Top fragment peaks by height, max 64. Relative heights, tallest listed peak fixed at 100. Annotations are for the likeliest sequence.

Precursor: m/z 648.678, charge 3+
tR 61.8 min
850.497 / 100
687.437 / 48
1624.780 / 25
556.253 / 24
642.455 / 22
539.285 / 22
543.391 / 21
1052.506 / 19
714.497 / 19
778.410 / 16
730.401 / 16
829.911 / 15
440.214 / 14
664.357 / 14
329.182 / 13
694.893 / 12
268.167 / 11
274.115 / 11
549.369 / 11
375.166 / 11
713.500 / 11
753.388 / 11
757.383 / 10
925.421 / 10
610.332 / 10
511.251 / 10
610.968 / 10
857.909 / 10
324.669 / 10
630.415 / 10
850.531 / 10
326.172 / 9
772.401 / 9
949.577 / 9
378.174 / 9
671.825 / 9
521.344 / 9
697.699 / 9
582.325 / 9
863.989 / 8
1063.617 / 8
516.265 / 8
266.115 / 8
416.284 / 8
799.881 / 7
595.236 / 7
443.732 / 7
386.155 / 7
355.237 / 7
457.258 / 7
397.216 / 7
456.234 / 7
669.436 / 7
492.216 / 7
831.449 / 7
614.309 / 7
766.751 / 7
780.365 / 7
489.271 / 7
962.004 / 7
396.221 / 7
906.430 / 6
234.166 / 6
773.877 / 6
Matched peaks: 850.497 [y8+], 687.437 [y7+], 556.253 [b6+], 539.285 [internal PIDNV], 730.401 [y14++], 440.214 [internal PIDN], 329.182 [internal GTLG], 694.893 [y13++], 268.167 [internal PAV], 630.415 [y6+], 326.172 [internal PID], 949.577 [y9+], 863.989 [y17++], 1063.617 [y10+], 416.284 [y4+], 386.155 [b4+], 669.436 [y7-H2O+]
Match: GC[Carbamidomethyl]PAVAPIDNVYGTLGLVK
Estimated confidence: 0.99
Monoisotopic mass: 1943.0186 Da; Backbone bonds with an ion: 10 of 18; Observed mass: 1943.012 Da; Order not fixed by the main ion series: G1-C2, P3-A4, P7-D9, T14-L15, G16-K19

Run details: The digestion used trypsin. Measurements were performed with timsTOF Pro as the instrument.